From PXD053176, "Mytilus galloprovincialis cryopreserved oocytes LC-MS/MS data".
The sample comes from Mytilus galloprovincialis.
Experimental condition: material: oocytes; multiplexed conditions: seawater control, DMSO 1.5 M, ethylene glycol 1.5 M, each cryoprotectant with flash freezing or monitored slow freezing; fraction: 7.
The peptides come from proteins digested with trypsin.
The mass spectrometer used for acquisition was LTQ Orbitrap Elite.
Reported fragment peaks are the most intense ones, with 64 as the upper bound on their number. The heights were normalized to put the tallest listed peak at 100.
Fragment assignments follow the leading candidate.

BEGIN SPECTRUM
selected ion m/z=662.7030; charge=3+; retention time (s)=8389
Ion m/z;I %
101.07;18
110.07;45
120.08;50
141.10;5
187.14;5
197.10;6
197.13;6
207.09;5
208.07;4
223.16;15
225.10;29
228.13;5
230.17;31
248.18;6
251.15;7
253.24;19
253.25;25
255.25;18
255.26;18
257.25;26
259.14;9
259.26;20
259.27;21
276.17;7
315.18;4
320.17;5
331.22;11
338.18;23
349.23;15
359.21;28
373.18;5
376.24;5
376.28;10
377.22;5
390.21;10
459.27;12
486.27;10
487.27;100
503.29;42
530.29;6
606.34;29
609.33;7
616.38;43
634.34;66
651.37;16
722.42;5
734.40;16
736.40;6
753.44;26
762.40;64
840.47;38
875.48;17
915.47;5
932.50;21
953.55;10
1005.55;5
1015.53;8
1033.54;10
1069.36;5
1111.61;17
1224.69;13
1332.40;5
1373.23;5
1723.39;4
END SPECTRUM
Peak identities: y2 = 276.17, y3 = 390.21, y4 = 503.29, y5 = 616.38, y6 = 753.44, y6++ = 377.22, y7 = 840.47, y8 = 953.55, y10 = 1111.61, b1 = 359.21, b2 = 487.27, b3 = 634.34, b4 = 762.40, b5 = 875.48, b6 = 932.50, b7 = 1033.54, y2-NH3 = 259.14, y3-NH3 = 373.18, y4-NH3 = 486.27, y6-NH3 = 736.40, b6-NH3 = 915.47, b7-H2O = 1015.53, a1 = 331.22, a2 = 459.27, a3 = 606.34, a4 = 734.40, int. SH-CO = 197.10, int. SH-H2O = 207.09, int. HI-CO = 223.16, int. SH = 225.10, int. LN = 228.13, int. HI = 251.15, int. LSH-H2O = 320.17, int. LSH = 338.18, imm. Q = 101.07, imm. H = 110.07, imm. F = 120.08, tag ion = 230.17
Interpretation: [+229.1629]-EQFQLGTLSHILNTR - 99%
Modified residues: a TMT 6/10/11-plex tag on the N-terminus | Molecular formula: C85[13C]4H145N24[15N]O26 | Theoretical neutral mass: 1985.0897 Da | Mass error: -1.3 ppm | Observed mass: 1985.087 Da